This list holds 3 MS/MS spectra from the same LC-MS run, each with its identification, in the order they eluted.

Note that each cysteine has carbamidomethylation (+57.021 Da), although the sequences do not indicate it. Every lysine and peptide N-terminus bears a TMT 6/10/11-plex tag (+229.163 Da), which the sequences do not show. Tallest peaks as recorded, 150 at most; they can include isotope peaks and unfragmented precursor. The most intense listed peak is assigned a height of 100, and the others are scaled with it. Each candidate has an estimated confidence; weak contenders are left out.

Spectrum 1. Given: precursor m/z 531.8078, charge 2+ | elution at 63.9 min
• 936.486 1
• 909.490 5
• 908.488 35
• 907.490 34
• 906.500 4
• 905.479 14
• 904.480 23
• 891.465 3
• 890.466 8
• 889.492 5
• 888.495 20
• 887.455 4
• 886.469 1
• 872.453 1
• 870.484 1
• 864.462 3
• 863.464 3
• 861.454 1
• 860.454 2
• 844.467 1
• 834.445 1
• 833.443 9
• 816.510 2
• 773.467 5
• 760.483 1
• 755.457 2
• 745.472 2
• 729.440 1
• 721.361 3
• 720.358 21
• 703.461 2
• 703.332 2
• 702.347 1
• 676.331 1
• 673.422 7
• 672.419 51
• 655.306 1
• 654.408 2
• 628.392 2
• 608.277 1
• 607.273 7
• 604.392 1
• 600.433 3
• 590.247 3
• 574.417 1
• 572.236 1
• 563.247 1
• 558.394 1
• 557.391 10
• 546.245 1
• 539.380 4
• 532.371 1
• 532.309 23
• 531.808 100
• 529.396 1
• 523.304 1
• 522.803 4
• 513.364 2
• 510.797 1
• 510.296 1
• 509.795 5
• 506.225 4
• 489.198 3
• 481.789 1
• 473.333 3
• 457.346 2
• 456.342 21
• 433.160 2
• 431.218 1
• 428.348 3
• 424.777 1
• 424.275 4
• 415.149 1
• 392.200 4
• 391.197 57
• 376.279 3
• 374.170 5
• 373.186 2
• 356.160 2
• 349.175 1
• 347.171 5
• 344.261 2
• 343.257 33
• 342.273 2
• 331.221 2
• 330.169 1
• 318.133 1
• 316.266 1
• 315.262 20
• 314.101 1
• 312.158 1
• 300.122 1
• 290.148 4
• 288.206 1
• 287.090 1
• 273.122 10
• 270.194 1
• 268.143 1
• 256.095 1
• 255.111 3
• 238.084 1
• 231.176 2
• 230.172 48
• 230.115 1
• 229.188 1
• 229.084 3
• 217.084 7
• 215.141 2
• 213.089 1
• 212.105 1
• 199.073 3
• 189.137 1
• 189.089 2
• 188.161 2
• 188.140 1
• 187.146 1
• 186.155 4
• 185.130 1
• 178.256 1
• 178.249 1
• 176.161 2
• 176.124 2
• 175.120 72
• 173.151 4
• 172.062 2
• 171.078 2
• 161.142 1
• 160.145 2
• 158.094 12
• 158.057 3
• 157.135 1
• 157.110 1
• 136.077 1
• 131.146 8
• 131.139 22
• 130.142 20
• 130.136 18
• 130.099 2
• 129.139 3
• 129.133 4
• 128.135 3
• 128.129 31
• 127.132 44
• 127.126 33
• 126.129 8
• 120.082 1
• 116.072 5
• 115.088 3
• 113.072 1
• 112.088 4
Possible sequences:
1. IITDTDR | firm, 99%
Fragment assignments: 112.088 imm. R-NH3, 126.129 reporter, 127.126 reporter, 127.132 reporter, 128.129 reporter, 128.135 reporter, 129.133 reporter, 129.139 reporter, 130.136 reporter, 130.142 reporter, 131.139 reporter, 131.146 reporter, 157.110 y1-H2O, 158.094 y1-NH3, 175.120 y1, 176.124 y1 13C, 187.146 int(IT-CO), 189.089 int(TD-CO), 199.073 int(TD-H2O), 215.141 int(IT), 217.084 int(TD), 230.172 cleaved tag, 231.176 cleaved tag 13C, 273.122 y2-NH3, 290.148 y2, 300.122 int(TDT-H2O), 312.158 int(ITD-H2O), 315.262 a1, 316.266 a1 13C, 318.133 int(TDT), 330.169 int(ITD), 343.257 b1, 344.261 b1 13C, 373.186 y3-H2O, 374.170 y3-NH3, 391.197 y3, 392.200 y3 13C, 428.348 a2, 431.218 int(ITDT), 433.160 int(TDTD), 456.342 b2, 457.346 b2 13C, 489.198 y4-NH3, 506.225 y4, 522.803 p-H2O++, 523.304 p-H2O++ 13C, 529.396 a3, 531.808 p++, 532.309 p++ 13C, 539.380 b3-H2O, 557.391 b3, 558.394 b3 13C, 590.247 y5-NH3, 607.273 y5, 608.277 y5 13C, 654.408 b4-H2O, 672.419 b4, 673.422 b4 13C, 702.347 y6-H2O, 703.332 y6-NH3, 720.358 y6, 721.361 y6 13C, 745.472 a5, 755.457 b5-H2O, 773.467 b5, 870.484 b6-H2O, 888.495 b6, 889.492 b6 13C

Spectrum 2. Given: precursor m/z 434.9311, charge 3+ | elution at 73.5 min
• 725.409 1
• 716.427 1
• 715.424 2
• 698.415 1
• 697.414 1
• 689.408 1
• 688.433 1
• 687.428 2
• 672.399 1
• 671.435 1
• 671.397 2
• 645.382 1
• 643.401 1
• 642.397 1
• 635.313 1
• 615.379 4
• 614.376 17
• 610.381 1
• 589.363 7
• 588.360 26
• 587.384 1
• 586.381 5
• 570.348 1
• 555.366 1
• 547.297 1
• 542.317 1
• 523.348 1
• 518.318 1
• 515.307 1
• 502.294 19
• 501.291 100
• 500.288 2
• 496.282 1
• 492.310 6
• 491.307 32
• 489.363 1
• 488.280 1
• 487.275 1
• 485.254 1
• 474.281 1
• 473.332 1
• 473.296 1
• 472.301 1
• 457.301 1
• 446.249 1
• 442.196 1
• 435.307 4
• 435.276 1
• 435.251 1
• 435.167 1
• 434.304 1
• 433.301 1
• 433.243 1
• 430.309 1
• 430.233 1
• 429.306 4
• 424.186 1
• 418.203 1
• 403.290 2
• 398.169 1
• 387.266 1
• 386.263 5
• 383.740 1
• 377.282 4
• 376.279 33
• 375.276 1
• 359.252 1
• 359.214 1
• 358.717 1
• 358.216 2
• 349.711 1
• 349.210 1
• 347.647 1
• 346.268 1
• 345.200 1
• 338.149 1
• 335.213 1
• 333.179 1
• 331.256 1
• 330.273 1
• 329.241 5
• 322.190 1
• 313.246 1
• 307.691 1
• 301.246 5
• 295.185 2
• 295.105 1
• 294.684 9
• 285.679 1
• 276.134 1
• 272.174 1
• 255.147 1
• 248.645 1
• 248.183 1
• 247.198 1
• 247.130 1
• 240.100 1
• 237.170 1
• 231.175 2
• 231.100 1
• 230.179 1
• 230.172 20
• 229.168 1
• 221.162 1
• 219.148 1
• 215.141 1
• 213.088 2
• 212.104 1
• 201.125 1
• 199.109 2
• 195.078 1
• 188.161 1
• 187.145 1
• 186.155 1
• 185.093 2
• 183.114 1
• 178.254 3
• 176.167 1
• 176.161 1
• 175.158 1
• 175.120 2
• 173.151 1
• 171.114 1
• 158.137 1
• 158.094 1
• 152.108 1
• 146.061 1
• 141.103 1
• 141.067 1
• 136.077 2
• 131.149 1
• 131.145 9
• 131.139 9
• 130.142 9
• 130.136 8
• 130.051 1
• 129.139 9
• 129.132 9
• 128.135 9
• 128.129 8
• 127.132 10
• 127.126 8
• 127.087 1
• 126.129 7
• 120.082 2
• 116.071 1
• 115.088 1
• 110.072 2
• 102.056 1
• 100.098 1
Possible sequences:
1. VGDITPDK | firm, 99%
Fragment assignments: 126.129 reporter, 127.126 reporter, 127.132 reporter, 128.129 reporter, 128.135 reporter, 129.132 reporter, 129.139 reporter, 130.136 reporter, 130.142 reporter, 131.139 reporter, 131.145 reporter, 131.149 reporter, 171.114 int(TP-CO), 185.093 int(PD-CO), 187.145 int(IT-CO), 199.109 int(TP), 213.088 int(PD), 215.141 int(IT), 230.172 cleaved tag, 231.175 cleaved tag 13C, 285.679 y3-H2O++, 294.684 y3++, 295.185 y3++ 13C, 301.246 a1, 329.241 b1, 359.252 y1-NH3, 376.279 y1, 377.282 y1 13C, 386.263 b2, 387.266 b2 13C, 473.296 a3, 474.281 y2-NH3, 491.307 y2, 492.310 y2 13C, 501.291 b3, 502.294 b3 13C, 570.348 y3-H2O, 586.381 a4, 587.384 a4 13C, 588.360 y3, 589.363 y3 13C, 614.376 b4, 615.379 b4 13C, 671.397 y4-H2O, 672.399 y4-H2O 13C, 687.428 a5, 688.433 a5 13C, 689.408 y4, 697.414 b5-H2O, 698.415 b5-H2O 13C, 715.424 b5, 716.427 b5 13C

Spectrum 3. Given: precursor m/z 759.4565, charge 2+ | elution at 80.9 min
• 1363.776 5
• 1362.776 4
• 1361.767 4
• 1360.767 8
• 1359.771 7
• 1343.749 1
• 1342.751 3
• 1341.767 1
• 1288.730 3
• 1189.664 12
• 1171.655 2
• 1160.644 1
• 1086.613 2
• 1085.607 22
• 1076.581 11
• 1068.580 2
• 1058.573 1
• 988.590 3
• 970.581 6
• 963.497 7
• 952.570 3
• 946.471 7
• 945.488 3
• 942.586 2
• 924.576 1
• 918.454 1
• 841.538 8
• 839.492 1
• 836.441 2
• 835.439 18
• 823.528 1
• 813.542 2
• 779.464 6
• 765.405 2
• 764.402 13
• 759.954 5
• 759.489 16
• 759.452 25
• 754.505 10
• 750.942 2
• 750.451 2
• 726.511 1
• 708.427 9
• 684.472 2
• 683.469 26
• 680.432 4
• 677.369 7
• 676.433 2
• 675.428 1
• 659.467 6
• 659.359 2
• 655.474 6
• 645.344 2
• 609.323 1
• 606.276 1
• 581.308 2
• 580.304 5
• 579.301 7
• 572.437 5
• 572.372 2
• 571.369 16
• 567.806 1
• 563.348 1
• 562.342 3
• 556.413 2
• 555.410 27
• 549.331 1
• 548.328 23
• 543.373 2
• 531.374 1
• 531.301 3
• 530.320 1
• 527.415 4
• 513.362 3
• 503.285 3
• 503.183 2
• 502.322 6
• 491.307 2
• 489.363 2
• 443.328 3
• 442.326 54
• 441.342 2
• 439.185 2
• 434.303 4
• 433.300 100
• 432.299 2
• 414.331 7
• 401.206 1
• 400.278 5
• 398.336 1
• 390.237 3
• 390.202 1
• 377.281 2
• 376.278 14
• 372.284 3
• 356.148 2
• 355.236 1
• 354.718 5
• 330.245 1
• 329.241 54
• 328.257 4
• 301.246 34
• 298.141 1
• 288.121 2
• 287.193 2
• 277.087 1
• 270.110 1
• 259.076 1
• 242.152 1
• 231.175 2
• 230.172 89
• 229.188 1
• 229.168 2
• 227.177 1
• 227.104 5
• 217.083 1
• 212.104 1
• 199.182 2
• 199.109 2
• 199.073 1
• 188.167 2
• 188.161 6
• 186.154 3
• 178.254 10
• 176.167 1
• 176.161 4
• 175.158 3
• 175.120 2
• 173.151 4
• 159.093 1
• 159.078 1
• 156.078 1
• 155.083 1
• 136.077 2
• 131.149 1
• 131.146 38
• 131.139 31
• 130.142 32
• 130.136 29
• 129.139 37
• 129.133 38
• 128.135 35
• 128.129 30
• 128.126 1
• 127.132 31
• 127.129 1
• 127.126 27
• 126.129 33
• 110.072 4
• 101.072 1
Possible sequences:
1. VLLQASEN(deam)GK | firm, 99%
Fragment assignments: 101.072 imm. Q, 126.129 reporter, 127.126 reporter, 127.129 reporter, 127.132 reporter, 128.126 reporter, 128.129 reporter, 128.135 reporter, 129.133 reporter, 129.139 reporter, 130.136 reporter, 130.142 reporter, 131.139 reporter, 131.146 reporter, 131.149 reporter, 159.078 int(AS), 199.073 int(SE-H2O), 199.182 int(LL-CO), 217.083 int(SE), 227.177 int(LL), 230.172 cleaved tag, 231.175 cleaved tag 13C, 242.152 int(LQ), 270.110 int(ASE-H2O), 288.121 int(ASE), 301.246 a1, 329.241 b1, 330.245 b1 13C, 355.236 int(LLQ), 376.278 y1, 377.281 y1 13C, 414.331 a2, 433.300 y2, 434.303 y2 13C, 442.326 b2, 443.328 b2 13C, 527.415 a3, 530.320 y3-H2O, 531.301 y3-NH3, 548.328 y3, 549.331 y3 13C, 555.410 b3, 556.413 b3 13C, 655.474 a4, 659.359 y4-H2O, 677.369 y4, 683.469 b4, 684.472 b4 13C, 726.511 a5, 750.451 p-H2O++, 750.942 p-NH3++, 754.505 b5, 759.452 p++, 759.954 p++ 13C, 764.402 y5, 765.405 y5 13C, 813.542 a6, 823.528 b6-H2O, 835.439 y6, 836.441 y6 13C, 841.538 b6, 942.586 a7, 945.488 y7-H2O, 946.471 y7-NH3, 952.570 b7-H2O, 963.497 y7, 970.581 b7, 1058.573 y8-H2O, 1068.580 b8-NH3, 1076.581 y8, 1085.607 b8, 1086.613 b8 13C, 1171.655 y9-H2O, 1189.664 y9

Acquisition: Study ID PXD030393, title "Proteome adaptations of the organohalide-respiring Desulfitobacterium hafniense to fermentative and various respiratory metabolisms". This sample is of Desulfitobacterium hafniense DCB-2 origin. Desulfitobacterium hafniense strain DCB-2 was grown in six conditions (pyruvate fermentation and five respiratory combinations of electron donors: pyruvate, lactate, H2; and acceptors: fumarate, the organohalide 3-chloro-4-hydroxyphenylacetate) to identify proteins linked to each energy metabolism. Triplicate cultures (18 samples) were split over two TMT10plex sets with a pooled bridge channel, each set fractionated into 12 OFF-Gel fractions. Experimental condition: strain: DCB-2; material: cells; extract: OFF-Gel peptide fraction; fraction: 01. Protease for the digest: trypsin. The measurements used Orbitrap Fusion Lumos as the mass spectrometer and HCD for fragmentation.